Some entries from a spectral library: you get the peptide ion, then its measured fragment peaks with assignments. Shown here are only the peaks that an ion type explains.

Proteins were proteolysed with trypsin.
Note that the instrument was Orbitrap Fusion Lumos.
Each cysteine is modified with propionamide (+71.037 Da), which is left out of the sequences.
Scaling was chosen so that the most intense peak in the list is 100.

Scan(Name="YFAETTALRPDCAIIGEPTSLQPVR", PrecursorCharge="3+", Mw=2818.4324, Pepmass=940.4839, peaks=[(120.081,13.3,"imm(F)"),(136.076,37.1,"imm(Y)"),(283.145,64.9,"a(2)"),(311.140,30.9,"b(2)"),(371.241,17.8,"y(3)"),(382.177,23.0,"b(3)"),(449.264,10.9,"y(8)^2"),(699.417,8.5,"y(6)"),(800.459,12.3,"y(7)"),(897.515,100.0,"y(8)"),(1026.547,15.1,"y(9)"),(1053.529,16.2,"b(9)"),(1054.081,13.9,"y(19)^2"),(1083.578,91.0,"y(10)"),(1104.586,14.2,"y(20)^2"),(1155.116,22.4,"y(21)^2"),(1196.659,33.4,"y(11)"),(1219.648,9.0,"y(22)^2"),(1255.155,26.5,"y(23)^2"),(1255.660,52.7,"y(23)^2 M+1"),(1510.693,15.2,"b(13)"),(1554.809,9.5,"y(14)"),(1623.799,14.7,"b(14)")])
Reliability: 0.99